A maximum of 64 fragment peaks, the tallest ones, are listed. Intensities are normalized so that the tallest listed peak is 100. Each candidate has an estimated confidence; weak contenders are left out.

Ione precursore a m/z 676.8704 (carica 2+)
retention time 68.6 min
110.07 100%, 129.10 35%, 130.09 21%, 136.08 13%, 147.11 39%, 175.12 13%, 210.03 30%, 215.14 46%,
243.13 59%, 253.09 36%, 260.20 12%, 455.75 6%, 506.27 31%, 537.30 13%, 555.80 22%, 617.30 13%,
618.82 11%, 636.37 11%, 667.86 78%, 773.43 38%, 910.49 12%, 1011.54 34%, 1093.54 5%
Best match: ELVTHHVGGYLK
ID confidence: 99%
Mods: none | Precursor error: +1.0 ppm | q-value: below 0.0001 | Protein's organism: Pseudomonas putida
Matched peaks:
  110.07 immonium H
  129.10 y1-H2O
  130.09 y1-NH3
  136.08 immonium Y
  147.11 y1
  215.14 a2
  243.13 b2
  260.20 y2
  455.75 y8²⁺
  506.27 y9²⁺
  537.30 y5
  555.80 y10²⁺
  636.37 y6
  667.86 precursor-H2O²⁺
  773.43 y7
  910.49 y8
  1011.54 y9
  1093.54 b10

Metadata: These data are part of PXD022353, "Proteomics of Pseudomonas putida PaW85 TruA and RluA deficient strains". Species of origin: Pseudomonas putida KT2440. Conditions of this sample: strain: PaW85 (KT2440 isogenic); material: whole cells; genotype: rluA deletion; medium: M9 glucose + casamino acids; time: mid-log phase. The peptides come from proteins digested with trypsin. Recorded on LTQ Orbitrap XL.